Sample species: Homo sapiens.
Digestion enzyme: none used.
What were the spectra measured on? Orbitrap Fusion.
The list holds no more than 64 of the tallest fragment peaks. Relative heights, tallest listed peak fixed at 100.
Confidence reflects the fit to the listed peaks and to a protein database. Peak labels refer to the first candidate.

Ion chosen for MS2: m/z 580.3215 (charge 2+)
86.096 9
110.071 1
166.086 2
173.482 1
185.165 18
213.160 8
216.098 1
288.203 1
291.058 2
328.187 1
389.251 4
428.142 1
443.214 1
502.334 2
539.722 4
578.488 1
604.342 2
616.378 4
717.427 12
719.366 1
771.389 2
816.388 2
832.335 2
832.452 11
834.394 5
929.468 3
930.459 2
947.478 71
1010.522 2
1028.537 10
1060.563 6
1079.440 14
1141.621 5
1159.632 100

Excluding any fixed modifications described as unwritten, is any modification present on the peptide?
No, there is none to report.

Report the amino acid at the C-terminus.
Leucine or isoleucine (L/I).

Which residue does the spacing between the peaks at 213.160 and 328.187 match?
With a residue mass of 115.027, aspartate (D) matches the gap of 115.027.

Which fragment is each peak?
{"288.203": "y2", "389.251": "y3", "502.334": "y4", "616.378": "y5", "717.427": "y6", "832.452": "y7", "947.478": "y8", "1060.563": "y9", "213.160": "b2", "328.187": "b3", "443.214": "b4", "771.389": "b7", "1028.537": "b9", "929.468": "y8-18", "930.459": "y8-17", "1010.522": "b9-18", "185.165": "a2", "1159.632": "precursor", "216.098": "internal TN", "86.096": "immonium L/I"}

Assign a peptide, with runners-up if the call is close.
* VIDDTNITRL - confident

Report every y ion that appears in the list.
y2, y3, y4, y5, y6, y7, y8 and y9.

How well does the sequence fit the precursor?
Compared with the calculated m/z (580.3195), the error amounts to +3.4 ppm.

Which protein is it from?
Keratin, type I cytoskeletal 18 (KRT18, P05783), residues 188 to 197.